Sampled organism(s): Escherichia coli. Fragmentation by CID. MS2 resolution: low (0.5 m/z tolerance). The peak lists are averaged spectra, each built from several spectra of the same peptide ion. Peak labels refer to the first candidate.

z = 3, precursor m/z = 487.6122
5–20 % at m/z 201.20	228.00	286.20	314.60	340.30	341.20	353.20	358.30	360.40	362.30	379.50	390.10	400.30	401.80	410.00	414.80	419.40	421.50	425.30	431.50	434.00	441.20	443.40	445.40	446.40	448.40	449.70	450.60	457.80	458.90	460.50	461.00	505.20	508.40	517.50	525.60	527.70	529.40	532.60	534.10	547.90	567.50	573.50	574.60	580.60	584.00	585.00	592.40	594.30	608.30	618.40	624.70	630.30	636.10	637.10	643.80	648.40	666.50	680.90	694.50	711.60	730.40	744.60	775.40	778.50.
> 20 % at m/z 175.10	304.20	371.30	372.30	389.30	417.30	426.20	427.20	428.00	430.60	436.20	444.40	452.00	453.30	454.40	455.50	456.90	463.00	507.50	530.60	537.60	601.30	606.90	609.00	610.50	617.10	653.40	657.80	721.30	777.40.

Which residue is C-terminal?
That is lysine (K).

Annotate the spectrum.
y4 = 389.30, y8++ = 417.30, y9++ = 461.00, y11++ = 547.90, b6++ = 314.60, b7++ or y4-H2O = 371.30, y4 isotope = 390.10

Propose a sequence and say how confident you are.
1. RPISSSLLAFGGQK, probability 98%